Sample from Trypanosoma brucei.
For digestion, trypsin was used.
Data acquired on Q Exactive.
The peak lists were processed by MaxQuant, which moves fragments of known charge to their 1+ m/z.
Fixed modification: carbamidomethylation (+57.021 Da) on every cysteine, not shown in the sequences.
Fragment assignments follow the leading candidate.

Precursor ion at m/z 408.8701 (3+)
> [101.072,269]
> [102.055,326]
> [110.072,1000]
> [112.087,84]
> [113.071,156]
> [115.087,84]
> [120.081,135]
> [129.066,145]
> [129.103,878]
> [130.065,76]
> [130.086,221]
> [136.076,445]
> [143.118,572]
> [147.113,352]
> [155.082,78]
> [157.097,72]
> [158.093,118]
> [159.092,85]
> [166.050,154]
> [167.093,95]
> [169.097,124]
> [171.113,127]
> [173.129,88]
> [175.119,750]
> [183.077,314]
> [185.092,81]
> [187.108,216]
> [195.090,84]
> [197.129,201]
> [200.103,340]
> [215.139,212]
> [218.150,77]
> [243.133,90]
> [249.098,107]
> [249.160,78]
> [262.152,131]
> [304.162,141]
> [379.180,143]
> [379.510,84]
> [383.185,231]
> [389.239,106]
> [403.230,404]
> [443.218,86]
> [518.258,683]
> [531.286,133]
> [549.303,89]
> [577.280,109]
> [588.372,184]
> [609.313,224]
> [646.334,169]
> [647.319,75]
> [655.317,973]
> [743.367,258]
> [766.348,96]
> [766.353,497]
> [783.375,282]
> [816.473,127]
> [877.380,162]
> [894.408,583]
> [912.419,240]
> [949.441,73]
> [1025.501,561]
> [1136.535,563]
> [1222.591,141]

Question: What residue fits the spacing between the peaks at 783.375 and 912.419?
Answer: The spacing comes out at 129.044. That corresponds to glutamate (E), residue mass 129.043.

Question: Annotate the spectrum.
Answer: 175.119 [y(1) +R], 304.162 [y(2) +E], 403.230 [y(3) +V], 518.258 [y(4) +D], 655.317 [y(5) +H], 783.375 [y(6) +Q], 912.419 [y(7) +E], 1025.501 [y(8) +L], 577.280 [y(9)++ +Q], 200.103 [b(2) +AQ], 158.093 [y(1)-NH3], 766.348 [y(6)-NH3], 383.185 [y(6)-H2O++], 894.408 [y(7)-H2O], 1136.535 [y(9)-NH3], 183.077 [b(2)-NH3], 215.139 [internal-LE-CO], 243.133 [internal-LE], 101.072 [Q immonium], 102.055 [E immonium], 110.072 [H immonium], 112.087 [R-NH3 immonium]

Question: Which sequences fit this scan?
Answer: AQLEQHDVER (prob. 0.99)

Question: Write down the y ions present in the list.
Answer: y1, y2, y3, y4, y5, y6, y7, y8 and y9.

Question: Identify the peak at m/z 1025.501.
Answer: The peak at m/z 1025.501 comes from y(8), that is, the last 8 residues (LEQHDVER), charge 1+.

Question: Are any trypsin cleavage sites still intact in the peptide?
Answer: It has none.